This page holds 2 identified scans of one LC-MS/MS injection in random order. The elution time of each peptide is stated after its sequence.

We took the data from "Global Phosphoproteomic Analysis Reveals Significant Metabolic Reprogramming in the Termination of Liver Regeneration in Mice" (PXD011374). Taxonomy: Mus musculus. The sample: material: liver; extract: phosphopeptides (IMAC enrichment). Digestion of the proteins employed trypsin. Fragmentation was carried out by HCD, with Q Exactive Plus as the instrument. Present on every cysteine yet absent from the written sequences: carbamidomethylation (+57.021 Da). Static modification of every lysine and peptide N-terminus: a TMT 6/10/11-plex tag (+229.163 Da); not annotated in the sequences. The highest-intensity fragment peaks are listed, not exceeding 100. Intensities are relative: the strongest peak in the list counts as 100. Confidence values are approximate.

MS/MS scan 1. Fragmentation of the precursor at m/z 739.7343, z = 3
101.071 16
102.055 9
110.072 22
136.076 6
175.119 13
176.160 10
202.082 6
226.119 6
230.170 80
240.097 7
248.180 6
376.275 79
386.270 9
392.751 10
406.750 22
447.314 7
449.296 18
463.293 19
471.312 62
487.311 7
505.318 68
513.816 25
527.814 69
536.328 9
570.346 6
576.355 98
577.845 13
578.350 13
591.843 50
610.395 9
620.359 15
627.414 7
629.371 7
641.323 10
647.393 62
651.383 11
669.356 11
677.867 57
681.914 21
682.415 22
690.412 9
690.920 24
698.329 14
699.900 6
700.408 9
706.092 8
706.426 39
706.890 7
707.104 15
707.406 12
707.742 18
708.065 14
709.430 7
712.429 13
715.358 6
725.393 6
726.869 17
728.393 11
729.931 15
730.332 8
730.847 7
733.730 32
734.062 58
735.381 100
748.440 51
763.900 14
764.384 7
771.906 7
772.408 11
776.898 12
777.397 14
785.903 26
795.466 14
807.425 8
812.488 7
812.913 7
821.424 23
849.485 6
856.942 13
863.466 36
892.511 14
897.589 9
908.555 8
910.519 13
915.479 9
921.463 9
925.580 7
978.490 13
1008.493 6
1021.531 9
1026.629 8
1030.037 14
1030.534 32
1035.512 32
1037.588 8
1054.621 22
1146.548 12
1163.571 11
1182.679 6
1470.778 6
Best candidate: RLQGQLEQGDDTAAEK (firm)
Marked peaks:
376.28 → y1
505.32 → y2
576.36 → y3
647.39 → y4
748.44 → y5
863.47 → y6
978.49 → y7
1035.51 → y8
1163.57 → y9
386.27 → b1
627.41 → b3
812.49 → b5
406.75 → b5^2+
925.58 → b6
463.29 → b6^2+
1054.62 → b7
527.81 → b7^2+
1182.68 → b8
591.84 → b8^2+
620.36 → b9^2+
677.87 → b10^2+
735.38 → b11^2+
785.90 → b12^2+
821.42 → b13^2+
856.94 → b14^2+
921.46 → b15^2+
487.31 → y2-18
1146.55 → y9-17
795.47 → b5-17
908.56 → b6-17
1037.59 → b7-17
669.36 → b10-17^2+
726.87 → b11-17^2+
776.90 → b12-18^2+
777.40 → b12-17^2+
812.91 → b13-17^2+
897.59 → a6
1026.63 → a7
733.73 → p-18^3+
734.06 → p-17^3+
101.07 → immonium Q
102.06 → immonium E
230.17 → intact tag
RT (min): 34.2

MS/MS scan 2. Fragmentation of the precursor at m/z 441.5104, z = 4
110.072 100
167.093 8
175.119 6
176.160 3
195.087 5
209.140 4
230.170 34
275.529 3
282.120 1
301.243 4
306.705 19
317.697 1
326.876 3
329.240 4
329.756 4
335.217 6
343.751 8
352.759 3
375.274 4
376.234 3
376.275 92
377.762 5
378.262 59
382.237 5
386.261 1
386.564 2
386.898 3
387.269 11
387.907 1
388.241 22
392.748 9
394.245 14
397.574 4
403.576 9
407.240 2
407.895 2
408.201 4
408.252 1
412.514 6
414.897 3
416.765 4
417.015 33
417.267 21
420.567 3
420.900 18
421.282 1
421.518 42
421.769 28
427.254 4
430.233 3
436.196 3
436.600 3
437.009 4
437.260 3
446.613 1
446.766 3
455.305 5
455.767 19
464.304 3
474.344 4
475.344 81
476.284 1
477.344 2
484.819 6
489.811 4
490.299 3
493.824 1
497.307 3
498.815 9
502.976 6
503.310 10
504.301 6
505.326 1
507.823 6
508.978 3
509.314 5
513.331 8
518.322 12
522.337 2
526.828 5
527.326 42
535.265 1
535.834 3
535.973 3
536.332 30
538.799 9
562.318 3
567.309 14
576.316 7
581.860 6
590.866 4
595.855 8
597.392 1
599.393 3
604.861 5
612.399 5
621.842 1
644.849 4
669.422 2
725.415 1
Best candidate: VKS[Phospho]PGSGHVK (firm)
Marked peaks:
376.28 → y1
475.34 → y2
612.40 → y3
306.71 → y3^2+
669.42 → y4
335.22 → y4^2+
407.24 → y6^2+
455.77 → y7^2+
329.24 → b1
343.75 → b2^2+
427.25 → b3^2+
576.32 → b7^2+
644.85 → b8^2+
430.23 → b8^3+
446.77 → y7-18^2+
378.26 → b3-98^2+
455.31 → b5-98^2+
498.82 → b6-98^2+
538.80 → b6-18^2+
527.33 → b7-98^2+
567.31 → b7-18^2+
595.86 → b8-98^2+
301.24 → a1
417.02 → p-98^4+
437.01 → p-18^4+
437.26 → p-17^4+
167.09 → internal GH-28
195.09 → internal GH
282.12 → internal SGH
436.20 → internal PGSGH
535.27 → internal PGSGHV
110.07 → immonium H
230.17 → intact tag
417.27 → p-98^4+ M+1
RT (min): 28.2